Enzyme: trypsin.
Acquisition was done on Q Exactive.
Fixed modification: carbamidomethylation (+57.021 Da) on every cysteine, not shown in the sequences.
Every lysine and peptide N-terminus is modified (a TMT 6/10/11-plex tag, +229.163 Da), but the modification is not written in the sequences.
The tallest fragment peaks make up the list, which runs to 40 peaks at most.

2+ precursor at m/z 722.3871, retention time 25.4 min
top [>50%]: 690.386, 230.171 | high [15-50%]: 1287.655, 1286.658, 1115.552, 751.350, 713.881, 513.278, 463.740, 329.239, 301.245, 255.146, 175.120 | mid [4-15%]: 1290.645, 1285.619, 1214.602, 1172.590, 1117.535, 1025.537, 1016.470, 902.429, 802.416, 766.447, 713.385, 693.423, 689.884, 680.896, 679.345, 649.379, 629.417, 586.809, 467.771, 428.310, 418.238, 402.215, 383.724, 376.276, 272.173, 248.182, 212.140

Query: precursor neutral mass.
Neutral mass = 2 × (m/z − 1.00728) = 1442.760 Da.

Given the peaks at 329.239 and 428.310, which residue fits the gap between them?
The separation is 99.071, consistent with valine (V) at residue mass 99.068.

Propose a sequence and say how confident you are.
VVNSHCVFPR, almost certain

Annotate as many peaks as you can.
y1 (175.120), tag ion (230.171), y2-NH3 (255.146), y2 (272.173), a1 (301.245), b1 (329.239), b5^2 (383.724), y3-NH3 (402.215), b2 (428.310), b6^2 (463.740), b7^2 (513.278), b8^2 (586.809), p-H2O^2 (713.385), p-NH3^2 (713.881), b5 (766.447), y7 (902.429), y8 (1016.470), b7 (1025.537), y9 (1115.552), b8 (1172.590)

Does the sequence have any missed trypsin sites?
No.